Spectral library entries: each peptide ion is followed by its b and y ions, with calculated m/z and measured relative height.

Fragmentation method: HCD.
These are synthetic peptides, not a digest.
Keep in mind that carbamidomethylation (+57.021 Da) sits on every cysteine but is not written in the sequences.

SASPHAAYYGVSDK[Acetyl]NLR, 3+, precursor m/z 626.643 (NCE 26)
159.076	5	b2
175.119	5	y1
246.108	1	b3
288.203	3	y2
344.193	4	y5 2+
387.709	28	y6 2+
402.246	10	y3
437.243	7	y7 2+
465.754	1	y8 2+
480.220	3	b5
503.225	9	b10 2+
547.285	1	y9 2+
551.257	3	b6
552.759	2	b11 2+
572.352	15	y4
596.275	3	b12 2+
622.294	6	b7
687.378	24	y5
768.384	5	y13 2+
774.410	100	y6
785.358	17	b8
816.910	1	y14 2+
860.426	5	y15 2+
873.479	8	y7
930.500	19	y8
948.421	10	b9
1005.442	56	b10
1093.564	1	y9
1104.511	14	b11

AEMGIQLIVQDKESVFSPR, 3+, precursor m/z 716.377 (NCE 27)
201.087	59	b2
272.172	5	y2
332.127	9	b3
359.204	5	y3
389.149	9	b4
502.233	9	b5
506.272	18	y4
596.801	14	y10 2+
646.336	36	y11 2+
692.373	9	y6
702.878	32	y12 2+
743.376	5	b7
759.420	41	y13 2+
821.415	9	y7
823.449	82	y14 2+
856.460	9	b8
879.991	18	y15 2+
908.502	100	y16 2+
949.510	9	y8
974.022	100	y17 2+
1064.537	9	y9
1192.596	9	y10
1291.664	9	y11
1404.748	5	y12

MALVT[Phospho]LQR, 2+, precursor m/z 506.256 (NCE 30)
175.119	20	y1
203.085	100	b2
303.178	21	y2
316.169	46	b3
405.218	26	y6 2+
416.262	19	y3
597.276	33	y4
696.344	30	y5
809.428	46	y6
880.465	38	y7

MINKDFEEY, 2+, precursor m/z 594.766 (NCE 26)
182.081	100	y1
245.132	34	b2
311.124	10	y2
359.175	7	b3
439.707	7	b7 2+
504.229	14	b8 2+
529.245	6	y8 2+
749.365	12	b6
830.357	8	y6
878.408	42	b7
944.400	91	y7
1007.450	65	b8
1057.484	19	y8

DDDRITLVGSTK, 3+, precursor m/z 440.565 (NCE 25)
147.113	20	y1
231.061	8	b2
246.145	18	y5 2+
248.160	7	y2
251.598	4	b4 2+
302.687	2	y6 2+
335.193	10	y3
358.664	19	b6 2+
392.214	100	y4
415.206	3	b7 2+
491.282	81	y5
502.189	15	b4
545.317	41	y10 2+
587.291	9	b11 2+
602.830	12	y11 2+
604.366	28	y6
615.273	20	b5
705.414	11	y7
716.321	45	b6
829.405	57	b7

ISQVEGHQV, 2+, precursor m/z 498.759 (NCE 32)
118.086	7	y1
201.123	33	b2
246.145	16	y2
329.182	15	b3
383.204	31	y3
440.225	67	y4
569.268	82	y5
668.336	100	y6
796.395	20	y7
883.427	99	y8

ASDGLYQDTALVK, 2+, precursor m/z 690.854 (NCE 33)
147.113	14	y1
159.076	15	b2
246.181	14	y2
274.103	5	b3
331.125	22	b4
359.265	11	y3
430.302	9	y4
444.209	11	b5
469.253	6	y8 2+
531.350	18	y5
607.272	3	b6
646.377	26	y6
774.436	44	y7
937.499	100	y8
1022.443	1	b10
1050.583	10	y9
1107.604	15	y10
1222.631	10	y11
1309.663	1	y12

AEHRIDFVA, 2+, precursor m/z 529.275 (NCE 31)
189.123	11	y2
201.087	6	b2
304.169	1	b5 2+
338.146	2	b3
361.683	100	b6 2+
429.235	6	y7 2+
435.217	67	b7 2+
484.751	12	b8 2+
493.756	2	y8 2+
494.247	7	b4
607.331	4	b5
720.404	6	y6
722.358	67	b6
857.463	15	y7
869.426	94	b7
968.495	7	b8
986.505	1	y8

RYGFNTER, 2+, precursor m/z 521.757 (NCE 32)
175.119	100	y1
304.162	6	y2
320.172	6	b2
370.180	4	b6 2+
377.193	5	b3
405.209	5	y3
519.252	3	y4
524.262	17	b4
638.305	25	b5
666.321	8	y5
723.342	42	y6
739.352	21	b6
868.395	51	b7
886.405	68	y7

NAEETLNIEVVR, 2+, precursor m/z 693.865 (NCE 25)
175.119	16	y1
186.087	69	b2
274.187	15	y2
315.130	48	b3
373.256	21	y3
444.173	22	b4
472.282	1	y8 2+
502.298	44	y4
545.220	14	b5
601.325	8	y10 2+
615.382	27	y5
636.843	4	y11 2+
658.304	10	b6
729.425	85	y6
772.347	5	b7
842.509	62	y7
885.431	8	b8
943.557	92	y8
1014.474	3	b9
1072.600	100	y9
1113.542	2	b10
1201.642	73	y10

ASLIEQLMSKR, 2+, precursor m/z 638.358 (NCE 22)
159.076	6	b2
175.119	32	y1
272.160	57	b3
303.214	10	y2
385.245	41	b4
390.246	43	y3
446.239	14	y7 2+
502.781	59	y8 2+
514.287	17	b5
521.286	46	y4
559.324	90	y9 2+
602.840	39	y10 2+
634.370	42	y5
642.346	12	b6
762.429	51	y6
891.472	100	y7
973.502	6	b9
1004.556	34	y8
1101.597	4	b10